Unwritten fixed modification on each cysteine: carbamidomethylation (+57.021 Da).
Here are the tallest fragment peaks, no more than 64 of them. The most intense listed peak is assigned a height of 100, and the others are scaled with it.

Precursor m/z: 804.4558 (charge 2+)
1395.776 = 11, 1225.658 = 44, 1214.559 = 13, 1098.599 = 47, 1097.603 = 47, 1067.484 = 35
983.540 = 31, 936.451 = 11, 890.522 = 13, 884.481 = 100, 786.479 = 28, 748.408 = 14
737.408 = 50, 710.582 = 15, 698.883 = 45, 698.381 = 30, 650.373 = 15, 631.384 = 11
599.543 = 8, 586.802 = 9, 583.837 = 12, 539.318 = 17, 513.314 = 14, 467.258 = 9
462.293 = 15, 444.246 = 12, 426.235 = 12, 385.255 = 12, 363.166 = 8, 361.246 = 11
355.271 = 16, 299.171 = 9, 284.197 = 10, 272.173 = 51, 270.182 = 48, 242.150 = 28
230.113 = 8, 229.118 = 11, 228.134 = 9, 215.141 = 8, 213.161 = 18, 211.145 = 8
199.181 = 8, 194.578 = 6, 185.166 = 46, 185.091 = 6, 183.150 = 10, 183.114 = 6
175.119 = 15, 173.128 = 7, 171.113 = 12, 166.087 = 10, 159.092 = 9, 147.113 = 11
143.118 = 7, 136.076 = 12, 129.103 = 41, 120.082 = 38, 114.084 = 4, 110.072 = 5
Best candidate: LVGLQNVFSHQLPR (high)
Mods: none | Formula: C73H118N22O19 | Precursor error: +1.7 ppm | Backbone bonds with an ion: 12 of 13 | Neutral mass: 1606.897 Da
Ion assignments:
110.07	imm. H
120.08	imm. F
143.12	int(GL-CO)
171.11	int(GL)
175.12	y1
183.15	int(LP-CO)
185.17	a2
211.15	int(LP)
213.16	b2
242.15	int(LQ)
270.18	b3
272.17	y2
299.17	int(GLQ)
385.26	y3
513.31	y4
650.37	y5
698.38	y12(2+)
698.88	y12(2+) 13C
737.41	y6
884.48	y7
983.54	y8
1097.60	y9
1098.60	y9 13C
1225.66	y10
1395.78	y12

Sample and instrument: Source species: Homo sapiens. The technique used to fragment the peptides was HCD.